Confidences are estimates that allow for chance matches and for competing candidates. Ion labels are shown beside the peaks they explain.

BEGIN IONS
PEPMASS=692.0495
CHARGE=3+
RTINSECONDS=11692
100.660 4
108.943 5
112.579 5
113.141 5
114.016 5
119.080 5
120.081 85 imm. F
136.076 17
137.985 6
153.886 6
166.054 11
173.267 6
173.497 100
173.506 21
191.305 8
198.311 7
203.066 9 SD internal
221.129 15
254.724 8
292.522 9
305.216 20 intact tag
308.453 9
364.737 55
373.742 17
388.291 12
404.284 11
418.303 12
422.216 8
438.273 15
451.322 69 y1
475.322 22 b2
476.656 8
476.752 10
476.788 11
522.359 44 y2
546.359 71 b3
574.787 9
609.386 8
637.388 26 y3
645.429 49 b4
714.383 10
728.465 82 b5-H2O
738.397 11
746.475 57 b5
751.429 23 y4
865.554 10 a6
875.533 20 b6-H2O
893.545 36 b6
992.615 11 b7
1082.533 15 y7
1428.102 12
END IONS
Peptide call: [TMTpro]-GLAVTFVSDENDAK[TMTpro] (99%)
Modified residues: a TMTpro tag on the N-terminus and a TMTpro tag on K14
Elemental formula: C79[13C]14H150N18[15N]4O30
Intensity explained: 59%
Cleavages seen: 10 of 13
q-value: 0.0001
Precursor neutral mass: 2073.127 Da

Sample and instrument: The sample material stems from Mus musculus. Cells lysed in 2% SDS/TCEP buffer with protease and phosphatase inhibitors, boiled, clarified; protein digested and analysed by LC-MS/MS on an Orbitrap Fusion, likely isobaric-labelled multiplexes with peptide fractions. Proteolysis: trypsin. Peptides were fragmented with HCD and the spectra were recorded on Orbitrap Fusion.